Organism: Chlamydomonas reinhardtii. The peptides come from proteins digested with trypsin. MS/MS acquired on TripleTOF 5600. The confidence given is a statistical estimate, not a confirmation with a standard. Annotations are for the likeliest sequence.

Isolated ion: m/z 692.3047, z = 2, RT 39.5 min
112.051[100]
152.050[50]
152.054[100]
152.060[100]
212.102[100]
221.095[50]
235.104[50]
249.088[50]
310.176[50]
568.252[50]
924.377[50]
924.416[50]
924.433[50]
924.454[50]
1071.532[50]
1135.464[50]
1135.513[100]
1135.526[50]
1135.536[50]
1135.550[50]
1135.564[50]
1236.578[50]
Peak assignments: y2 +YK at 310.176, y8 at 924.416, y10 +PN at 1135.513, y10++ at 568.252, y11 +T at 1236.578, b2 +M(+15.99)T at 249.088, a2 at 221.095
Candidate sequences:
#1 M(+15.99)TPNPDGTM(+15.99)PYK [0.90]
Mods: oxidation on M1 and oxidation on M9
Chemical formula: C58H90N14O21S2
Theoretical neutral mass: 1382.5846 Da
Precursor error: +7.4 ppm
Source protein: Mitochondrial substrate carrier protein (CHLRE_16g672650v5, A0A2K3CVN0)
Residues: 212-223